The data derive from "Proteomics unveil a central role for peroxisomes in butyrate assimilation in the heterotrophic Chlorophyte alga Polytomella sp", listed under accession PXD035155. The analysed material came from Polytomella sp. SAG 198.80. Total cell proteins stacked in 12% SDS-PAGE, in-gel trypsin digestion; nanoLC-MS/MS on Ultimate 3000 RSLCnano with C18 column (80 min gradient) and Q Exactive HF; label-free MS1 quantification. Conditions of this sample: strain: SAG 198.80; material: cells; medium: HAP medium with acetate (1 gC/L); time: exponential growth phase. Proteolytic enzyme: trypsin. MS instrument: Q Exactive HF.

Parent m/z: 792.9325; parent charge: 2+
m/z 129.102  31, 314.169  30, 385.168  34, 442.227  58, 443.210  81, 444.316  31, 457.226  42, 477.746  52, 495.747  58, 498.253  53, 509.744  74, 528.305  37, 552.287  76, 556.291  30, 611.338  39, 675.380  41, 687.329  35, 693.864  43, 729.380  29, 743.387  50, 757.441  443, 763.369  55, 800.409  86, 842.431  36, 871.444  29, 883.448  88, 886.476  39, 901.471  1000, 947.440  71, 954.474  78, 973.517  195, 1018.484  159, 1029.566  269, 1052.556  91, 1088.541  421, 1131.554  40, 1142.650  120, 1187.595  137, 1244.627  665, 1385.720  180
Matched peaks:
m/z 528.305: y5
m/z 675.380: y6
m/z 901.471: y8
m/z 1029.566: y9
m/z 1142.650: y10
m/z 693.864: y12^2+
m/z 743.387: y13^2+
m/z 314.169: b3
m/z 443.210: b4
m/z 556.291: b5
m/z 129.102: y1-H2O
m/z 442.227: y8-H2O^2+
m/z 457.226: internal-VDEL
Likeliest peptide: VVDELKPEFNLGPK (prob. 99%)
Mods: none
Mass error: -3.4 ppm
Explained intensity: 36%
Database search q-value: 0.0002
Measured neutral mass: 1583.850 Da